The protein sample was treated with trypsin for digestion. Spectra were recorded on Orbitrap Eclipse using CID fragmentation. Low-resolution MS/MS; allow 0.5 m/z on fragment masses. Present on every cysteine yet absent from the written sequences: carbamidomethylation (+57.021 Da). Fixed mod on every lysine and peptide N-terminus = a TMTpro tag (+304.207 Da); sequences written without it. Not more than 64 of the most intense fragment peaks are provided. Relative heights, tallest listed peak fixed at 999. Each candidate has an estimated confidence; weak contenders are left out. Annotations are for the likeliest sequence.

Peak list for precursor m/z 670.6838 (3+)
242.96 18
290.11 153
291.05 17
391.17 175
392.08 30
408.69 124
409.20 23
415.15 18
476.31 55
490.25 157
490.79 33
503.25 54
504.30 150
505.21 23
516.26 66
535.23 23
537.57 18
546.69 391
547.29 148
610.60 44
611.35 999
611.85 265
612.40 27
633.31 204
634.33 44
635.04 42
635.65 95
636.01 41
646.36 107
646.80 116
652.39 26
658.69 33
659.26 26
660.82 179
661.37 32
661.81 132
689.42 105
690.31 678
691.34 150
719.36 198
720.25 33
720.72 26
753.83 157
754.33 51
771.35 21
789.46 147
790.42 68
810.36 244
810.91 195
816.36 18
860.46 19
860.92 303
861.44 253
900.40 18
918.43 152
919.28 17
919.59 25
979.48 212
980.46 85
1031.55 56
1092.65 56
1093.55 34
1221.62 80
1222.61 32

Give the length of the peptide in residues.
The peptide is 15 residues long.

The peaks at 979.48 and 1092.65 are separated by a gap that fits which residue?
The spacing of 113.17 matches leucine or isoleucine (L/I), whose residue mass is 113.08.

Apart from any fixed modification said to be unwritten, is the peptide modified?
None to report.

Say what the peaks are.
290.11 y2
391.17 y3
392.08 y3 13C
408.69 b5++
490.25 b6++
504.30 y4
516.26 y9++
546.69 b7++
611.35 b8++
633.31 y5
634.33 y5 13C
646.80 y11++
660.82 b9++
689.42 b10++
690.31 y6
691.34 y6 13C
719.36 b4
720.25 b4 13C
753.83 b11++ or y13++
771.35 y7-H2O
789.46 y7
790.42 y7 13C
810.36 b12++
816.36 b5
860.92 b13++
918.43 y8
919.28 y8 13C
979.48 b6
980.46 b6 13C
1031.55 y9
1092.65 b7
1093.55 b7 13C
1221.62 b8
1222.61 b8 13C

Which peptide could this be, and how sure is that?
AEVDPYLEVGEITDR
Probability correct: 99%

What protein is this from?
UbiD family decarboxylase associated with menaquinone via futalosine (KY5_4600, A0A291QDH7), residues 24 to 38.